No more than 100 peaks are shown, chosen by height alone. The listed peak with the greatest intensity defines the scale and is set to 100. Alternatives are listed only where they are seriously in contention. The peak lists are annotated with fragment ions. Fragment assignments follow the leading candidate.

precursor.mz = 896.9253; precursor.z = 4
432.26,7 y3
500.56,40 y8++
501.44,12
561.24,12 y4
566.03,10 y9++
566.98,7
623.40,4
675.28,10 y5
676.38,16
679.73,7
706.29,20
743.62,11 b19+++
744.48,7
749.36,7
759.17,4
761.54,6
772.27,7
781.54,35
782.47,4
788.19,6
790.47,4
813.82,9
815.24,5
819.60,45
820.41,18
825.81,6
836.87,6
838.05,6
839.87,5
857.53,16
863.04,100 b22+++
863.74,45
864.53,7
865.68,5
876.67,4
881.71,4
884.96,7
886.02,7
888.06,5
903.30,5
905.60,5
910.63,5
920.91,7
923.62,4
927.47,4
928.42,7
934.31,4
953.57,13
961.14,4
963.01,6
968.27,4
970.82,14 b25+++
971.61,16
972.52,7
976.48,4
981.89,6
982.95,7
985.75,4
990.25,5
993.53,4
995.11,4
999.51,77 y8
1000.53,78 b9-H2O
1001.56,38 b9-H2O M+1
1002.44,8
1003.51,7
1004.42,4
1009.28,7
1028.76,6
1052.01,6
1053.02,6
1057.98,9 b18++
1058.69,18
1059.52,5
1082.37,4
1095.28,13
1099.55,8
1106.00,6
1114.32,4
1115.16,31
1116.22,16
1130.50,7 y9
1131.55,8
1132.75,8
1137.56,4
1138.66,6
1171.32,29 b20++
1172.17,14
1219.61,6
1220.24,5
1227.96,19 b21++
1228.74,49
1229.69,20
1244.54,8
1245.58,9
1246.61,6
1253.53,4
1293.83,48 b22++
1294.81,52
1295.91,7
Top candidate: ADAQQNKFN(deam)KDQQSAFYEILNMPNLNEEQR
Reliability: 25%
Close rivals: ADAQQN(deam)KFNKDQQSAFYEILNMPNLNEEQR, probability 20%; ADAQQNKFNKDQQ(deam)SAFYEILNMPNLNEEQR, probability 15%; ADAQQNKFNKDQ(deam)QSAFYEILNMPNLNEEQR, probability 15%
The doubt is over which residue is modified.
Measured neutral mass: 3583.672 Da

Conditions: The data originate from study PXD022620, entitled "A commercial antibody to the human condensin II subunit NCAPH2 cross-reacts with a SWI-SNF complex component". This one is from Homo sapiens. Experimental condition: extract: on-bead tryptic digest of immunoprecipitate; method: Orbitrap Fusion Lumos, 50 cm C18 column. Digested with trypsin. Fragmented using CID. Fragment masses are of low resolution, good to about 0.5 m/z.